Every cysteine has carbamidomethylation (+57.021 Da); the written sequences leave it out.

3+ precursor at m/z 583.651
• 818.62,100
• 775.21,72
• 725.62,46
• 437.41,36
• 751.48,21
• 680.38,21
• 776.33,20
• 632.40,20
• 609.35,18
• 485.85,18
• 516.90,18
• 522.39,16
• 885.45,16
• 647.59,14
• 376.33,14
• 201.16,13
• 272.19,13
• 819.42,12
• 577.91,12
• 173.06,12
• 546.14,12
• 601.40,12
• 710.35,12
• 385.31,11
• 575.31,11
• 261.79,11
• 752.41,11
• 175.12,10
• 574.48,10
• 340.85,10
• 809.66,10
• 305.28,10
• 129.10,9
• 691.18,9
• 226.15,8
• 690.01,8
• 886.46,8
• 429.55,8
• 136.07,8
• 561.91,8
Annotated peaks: 175.12 [y1], 272.19 [y2], 385.31 [y3], 522.39 [y4], 261.79 [y4++], 609.35 [y5], 305.28 [y5++], 680.38 [y6], 340.85 [y6++], 751.48 [y7], 376.33 [y7++], 632.40 [y12++], 690.01 [y13++], 725.62 [y14++], 775.21 [y15++], 818.62 [y16++], 201.16 [b2], 885.45 [b9], 561.91 [b12-H2O++], 173.06 [a2], 516.90 [y10-H2O++ or y15+++], 577.91 [prec-H2O+++], 752.41 [y7 iso1], 886.46 [b9 iso1]
Call: LSVADRGEGIAASHLPR (confident)
Intensity explained: 70%
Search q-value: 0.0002
Protein match: histidine kinase (N4G62_00600, A0ABU5LKR7)
Precursor neutral mass: 1747.931 Da
Residues whose order the peaks leave open: R6-G9

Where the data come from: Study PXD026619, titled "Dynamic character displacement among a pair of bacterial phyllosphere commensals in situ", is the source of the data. Species listed for the study: Rhizobium sp. Leaf68 and Sphingomonas sp. Leaf257. The protease used was trypsin. Spectra were acquired by HCD fragmentation; the instrument was Orbitrap Fusion. The fragment scans are low resolution (about ±0.5 m/z).